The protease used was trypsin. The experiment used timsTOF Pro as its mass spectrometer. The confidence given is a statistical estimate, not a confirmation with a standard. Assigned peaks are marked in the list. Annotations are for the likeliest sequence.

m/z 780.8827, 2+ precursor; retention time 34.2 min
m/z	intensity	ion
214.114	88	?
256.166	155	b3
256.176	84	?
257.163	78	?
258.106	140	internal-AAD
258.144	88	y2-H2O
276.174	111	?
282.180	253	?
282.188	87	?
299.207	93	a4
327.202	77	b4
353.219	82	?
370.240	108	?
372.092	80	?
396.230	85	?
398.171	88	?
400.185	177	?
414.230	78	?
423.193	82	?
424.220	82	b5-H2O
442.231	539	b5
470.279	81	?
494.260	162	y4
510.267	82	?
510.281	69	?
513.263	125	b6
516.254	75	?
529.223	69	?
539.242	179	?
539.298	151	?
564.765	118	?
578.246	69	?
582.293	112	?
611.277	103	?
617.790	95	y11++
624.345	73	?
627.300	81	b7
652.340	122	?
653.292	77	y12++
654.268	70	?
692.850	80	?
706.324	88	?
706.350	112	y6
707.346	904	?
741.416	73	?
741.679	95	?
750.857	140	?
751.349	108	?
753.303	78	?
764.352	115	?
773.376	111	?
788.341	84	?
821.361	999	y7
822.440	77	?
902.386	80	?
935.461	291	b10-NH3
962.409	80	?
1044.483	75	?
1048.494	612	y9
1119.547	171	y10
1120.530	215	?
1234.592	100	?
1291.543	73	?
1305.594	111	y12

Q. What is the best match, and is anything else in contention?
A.
#1 ALAADANLDPDFAEK 99%

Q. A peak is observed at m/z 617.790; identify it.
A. The signal at m/z 617.790 is annotated y11++: the last 11 residues (DANLDPDFAEK), charge 2+.

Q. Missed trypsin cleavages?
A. No site was missed.